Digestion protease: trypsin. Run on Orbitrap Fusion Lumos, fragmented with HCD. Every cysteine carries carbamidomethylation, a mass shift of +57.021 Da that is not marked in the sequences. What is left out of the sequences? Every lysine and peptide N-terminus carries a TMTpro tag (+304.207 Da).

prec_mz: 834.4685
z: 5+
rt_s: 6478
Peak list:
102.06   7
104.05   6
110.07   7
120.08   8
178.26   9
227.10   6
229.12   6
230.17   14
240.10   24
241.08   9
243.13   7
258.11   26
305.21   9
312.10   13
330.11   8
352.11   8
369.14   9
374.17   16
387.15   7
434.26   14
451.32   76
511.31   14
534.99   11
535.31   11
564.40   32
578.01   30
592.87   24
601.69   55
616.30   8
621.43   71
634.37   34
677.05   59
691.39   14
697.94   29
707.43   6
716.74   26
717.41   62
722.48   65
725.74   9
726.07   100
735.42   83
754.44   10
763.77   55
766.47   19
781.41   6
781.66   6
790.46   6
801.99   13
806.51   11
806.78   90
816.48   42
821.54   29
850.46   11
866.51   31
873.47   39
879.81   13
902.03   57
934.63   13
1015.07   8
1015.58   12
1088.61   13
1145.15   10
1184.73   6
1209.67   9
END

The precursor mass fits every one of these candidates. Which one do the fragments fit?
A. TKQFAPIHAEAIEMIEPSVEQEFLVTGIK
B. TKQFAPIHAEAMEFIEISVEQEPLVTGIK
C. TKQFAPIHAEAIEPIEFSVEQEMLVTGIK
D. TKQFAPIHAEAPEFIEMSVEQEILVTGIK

D. Compare the matched b and y ions: 23 for A, 17 for B, 18 for C and 26 for D.

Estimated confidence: 0.99
Fragment annotation:
- y1, 451.32
- y2, 564.40
- y3, 621.43
- y4, 722.48
- y5, 821.54
- y6, 934.63
- b5, 1184.73
- b5++, 592.87
- b7++, 697.94
- b8++, 766.47
- b8+++, 511.31
- b9++, 801.99
- b9+++, 534.99
- b10++, 866.51
- b10+++, 578.01
- b11++, 902.03
- b11+++, 601.69
- b13++, 1015.07
- b13+++, 677.05
- b14++, 1088.61
- b14+++, 726.07
- b15++, 1145.15
- b15+++, 763.77
- b16++, 1209.67
- b16+++, 806.78
- b17+++, 850.46
- PE internal, 227.10
- VE internal, 229.12
- EQ-H2O internal, 240.10
- IE internal, 243.13
- EQ internal, 258.11
- EQE-H2O internal, 369.14
- PEF internal, 374.17
- EQE internal, 387.15
- PEFIE internal, 616.30
- Imm-E, 102.06
- Imm-M, 104.05
- Imm-H, 110.07
- Imm-F, 120.08
- cleaved tag, 305.21
- b13++ M+1, 1015.58